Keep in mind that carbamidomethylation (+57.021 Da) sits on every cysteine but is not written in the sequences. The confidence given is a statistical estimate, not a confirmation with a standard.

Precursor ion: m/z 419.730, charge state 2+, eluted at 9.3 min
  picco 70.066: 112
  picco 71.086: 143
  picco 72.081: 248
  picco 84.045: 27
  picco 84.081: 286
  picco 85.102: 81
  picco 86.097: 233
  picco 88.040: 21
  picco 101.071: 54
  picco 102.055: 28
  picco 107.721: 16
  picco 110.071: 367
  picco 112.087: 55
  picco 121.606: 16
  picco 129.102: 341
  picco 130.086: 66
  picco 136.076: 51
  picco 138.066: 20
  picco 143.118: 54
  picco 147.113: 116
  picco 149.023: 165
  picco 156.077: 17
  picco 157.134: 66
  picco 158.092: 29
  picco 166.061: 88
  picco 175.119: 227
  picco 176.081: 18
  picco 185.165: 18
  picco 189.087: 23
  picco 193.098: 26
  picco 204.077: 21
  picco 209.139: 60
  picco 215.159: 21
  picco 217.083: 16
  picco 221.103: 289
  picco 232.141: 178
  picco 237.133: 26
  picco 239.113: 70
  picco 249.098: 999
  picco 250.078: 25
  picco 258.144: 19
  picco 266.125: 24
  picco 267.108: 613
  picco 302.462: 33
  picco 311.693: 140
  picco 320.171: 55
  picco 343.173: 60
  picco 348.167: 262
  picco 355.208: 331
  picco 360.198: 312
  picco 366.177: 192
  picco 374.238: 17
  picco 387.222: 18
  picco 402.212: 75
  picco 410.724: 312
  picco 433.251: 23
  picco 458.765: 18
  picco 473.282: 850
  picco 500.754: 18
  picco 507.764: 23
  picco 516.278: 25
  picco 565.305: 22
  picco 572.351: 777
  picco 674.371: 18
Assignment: EHVIQGR
Estimated probability: 99%
Formula: C35H59N13O11 | Calculated monoisotopic mass: 837.4457 Da | Intensity explained: 70% | Bond coverage: 6 of 6 | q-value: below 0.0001 | Protein: Ig-like domain-containing protein (A0A7M7GIZ4) | Location: 418-424 | Species: Nasonia vitripennis | Residues whose order the peaks leave open: none
Interpreted peaks:
72.081 → imm V
84.045 → imm E-18
86.097 → imm L/I
101.071 → imm Q
102.055 → a_1
110.071 → imm H
112.087 → imm R-17
158.092 → y_1-17
175.119 → y_1
209.139 → int(HV-28)
232.141 → y_2
237.133 → int(HV)
239.113 → a_2
249.098 → b_2-18
267.108 → b_2
343.173 → y_3-17
348.167 → b_3-18
355.208 → y_6(2+)
360.198 → y_3
366.177 → b_3
410.724 → p-18(2+)
473.282 → y_4
572.351 → y_5

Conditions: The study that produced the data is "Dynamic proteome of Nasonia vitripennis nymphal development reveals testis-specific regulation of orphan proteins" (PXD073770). The sample was taken from Nasonia vitripennis. enzyme=trypsin. Mass spectrometer used: Q Exactive HF.